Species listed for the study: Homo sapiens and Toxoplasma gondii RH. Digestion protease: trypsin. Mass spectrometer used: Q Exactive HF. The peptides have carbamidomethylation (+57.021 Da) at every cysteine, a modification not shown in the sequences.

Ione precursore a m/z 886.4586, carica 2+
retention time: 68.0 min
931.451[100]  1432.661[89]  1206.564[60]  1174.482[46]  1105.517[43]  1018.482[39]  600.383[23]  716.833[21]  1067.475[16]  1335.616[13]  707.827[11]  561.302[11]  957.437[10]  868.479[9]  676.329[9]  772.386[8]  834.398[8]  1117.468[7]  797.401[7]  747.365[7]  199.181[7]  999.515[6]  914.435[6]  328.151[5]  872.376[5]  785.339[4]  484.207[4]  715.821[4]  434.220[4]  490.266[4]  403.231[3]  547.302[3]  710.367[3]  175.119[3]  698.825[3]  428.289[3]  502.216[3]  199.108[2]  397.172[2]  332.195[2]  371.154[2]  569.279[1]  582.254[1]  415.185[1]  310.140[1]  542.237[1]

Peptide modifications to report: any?
No modification to report.

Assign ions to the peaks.
mz,ion
332.195,y3 +GQK
403.231,y4 +A
490.266,y5 +S
561.302,y6 +A
676.329,y7 +D
747.365,y8 +A
834.398,y9 +S
931.451,y10 +P
1018.482,y11 +S
1105.517,y12 +S
1206.564,y13 +T
1335.616,y14 +E
1432.661,y15 +P
716.833,y15^2
707.827,y15-H2O^2
199.181,a2
310.140,internal-PET-H2O
328.151,internal-PET
415.185,internal-PETS
502.216,internal-PETSS

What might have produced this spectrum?
LILPETSSPSADASAGQK
Confidence: 0.99

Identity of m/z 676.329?
Peak at m/z 676.329, assigned y7: the last 7 residues (DASAGQK), charge 1+.

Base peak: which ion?
For m/z 931.451, the assignment is y10: the last 10 residues (PSADASAGQK), charge 1+.